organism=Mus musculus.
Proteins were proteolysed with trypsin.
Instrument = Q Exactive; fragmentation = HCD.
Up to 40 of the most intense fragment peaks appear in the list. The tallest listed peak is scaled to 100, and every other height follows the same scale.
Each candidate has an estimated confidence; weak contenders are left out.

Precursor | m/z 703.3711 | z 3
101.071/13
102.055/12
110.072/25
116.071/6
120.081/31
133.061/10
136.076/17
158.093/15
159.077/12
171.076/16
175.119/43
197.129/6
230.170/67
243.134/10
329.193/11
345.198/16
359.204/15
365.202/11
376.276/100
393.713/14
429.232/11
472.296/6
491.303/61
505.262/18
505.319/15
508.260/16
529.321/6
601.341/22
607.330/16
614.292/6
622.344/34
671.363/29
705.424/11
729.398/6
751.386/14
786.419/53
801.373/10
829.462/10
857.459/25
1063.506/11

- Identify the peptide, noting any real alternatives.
  - (+229.16)-LEEAGGATSAQIEMN(+0.98)K(+229.16) (prob. 0.99)

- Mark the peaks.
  {"y1": 376.28, "cleaved tag": 230.17, "y2": 491.30, "b6": 786.42, "y3": 622.34, "b7": 857.46, "b3": 601.34, "y4": 751.39, "immonium Q": 101.07, "immonium E": 102.06, "a7": 829.46, "b5": 729.40, "b2": 472.30}

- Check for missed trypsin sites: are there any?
  No, none.

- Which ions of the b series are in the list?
  b2, b3, b5, b6 and b7.